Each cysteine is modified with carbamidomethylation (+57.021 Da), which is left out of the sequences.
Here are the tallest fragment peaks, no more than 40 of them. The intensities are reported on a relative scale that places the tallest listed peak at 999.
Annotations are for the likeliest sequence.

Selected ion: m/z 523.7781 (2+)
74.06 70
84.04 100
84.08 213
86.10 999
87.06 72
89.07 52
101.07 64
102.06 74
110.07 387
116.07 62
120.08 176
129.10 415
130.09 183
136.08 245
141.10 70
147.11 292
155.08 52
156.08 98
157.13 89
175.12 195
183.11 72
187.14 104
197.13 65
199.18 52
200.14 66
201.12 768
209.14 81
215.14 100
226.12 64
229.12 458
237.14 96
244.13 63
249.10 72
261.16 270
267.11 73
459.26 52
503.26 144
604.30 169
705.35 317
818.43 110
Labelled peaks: {"y1": 147.11, "y2": 261.16, "y6": 503.26, "y7": 604.30, "y8": 705.35, "y9": 818.43, "b2": 229.12, "y1-H2O": 129.10, "y1-NH3": 130.09, "y2-NH3": 244.13, "a2": 201.12, "internal IT-CO": 187.14, "internal IT-H2O": 197.13, "internal IT": 215.14, "Imm-T": 74.06, "Imm-K-NH3": 84.08, "Imm-L/I": 86.10, "Imm-N": 87.06}
Matches:
* DLITTGGGANK (almost certain, 99%)
Calculated mass: 1045.5404 Da | Precursor error: +1.2 ppm | Share of listed intensity explained: 68% | Bond coverage: 6 of 10 | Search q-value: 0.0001 | Source protein: Ras association domain-containing protein 1 homolog (rsf-1, Q22744) | Species: Caenorhabditis elegans | Order not shown by the fragments: D1-L2, G6-A9

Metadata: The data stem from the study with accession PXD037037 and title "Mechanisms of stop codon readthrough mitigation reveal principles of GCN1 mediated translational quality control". The study covers Caenorhabditis elegans and Homo sapiens. The proteins were cleaved with trypsin. The measurements used Q Exactive HF as the mass spectrometer and HCD for fragmentation.